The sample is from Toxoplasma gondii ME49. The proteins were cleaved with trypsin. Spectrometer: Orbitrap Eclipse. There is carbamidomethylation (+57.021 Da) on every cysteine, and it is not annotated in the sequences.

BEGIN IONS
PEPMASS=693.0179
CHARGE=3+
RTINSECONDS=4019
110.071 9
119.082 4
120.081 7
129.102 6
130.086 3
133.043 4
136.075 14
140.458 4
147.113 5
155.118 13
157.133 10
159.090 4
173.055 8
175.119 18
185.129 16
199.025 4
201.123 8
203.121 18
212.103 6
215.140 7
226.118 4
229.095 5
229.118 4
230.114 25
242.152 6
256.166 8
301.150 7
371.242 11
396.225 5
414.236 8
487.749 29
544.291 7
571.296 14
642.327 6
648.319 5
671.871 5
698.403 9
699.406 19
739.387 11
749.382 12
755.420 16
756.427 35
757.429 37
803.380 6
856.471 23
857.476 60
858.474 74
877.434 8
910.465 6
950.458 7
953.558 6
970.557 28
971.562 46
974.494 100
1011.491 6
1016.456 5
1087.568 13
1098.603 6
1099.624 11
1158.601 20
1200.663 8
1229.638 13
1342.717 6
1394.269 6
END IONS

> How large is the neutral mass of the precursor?
Taking the proton mass 1.00728 off the m/z and then multiplying by 3 gives 2076.032 Da.

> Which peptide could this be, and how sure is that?
VMNNFELAALPQTSEKER - very high

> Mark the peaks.
ion	m/z
y_1 +R	175.119
y_5	648.319
y_6 +T	749.382
y_7 +Q	877.434
y_8 +P	974.494
y_8++	487.749
y_9 +L	1087.568
y_9++	544.291
y_10 +A	1158.601
y_11 +A	1229.638
y_12 +L	1342.717
y_12++	671.871
y_10-NH3++	571.296
a_2	203.121
internal LAA	256.166
imm. F	120.081

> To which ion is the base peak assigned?
The peak at m/z 974.494 is y_8: the last 8 residues (PQTSEKER), charge 1+.

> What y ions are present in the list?
y1, y5, y6, y7, y8, y9, y10, y11 and y12.

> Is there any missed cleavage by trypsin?
Yes, 1; the enzyme did not cut after K16.

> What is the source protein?
NADH:ubiquinone reductase (non-electrogenic) (TGME49_288830, S8EWS1), residues 291 to 308.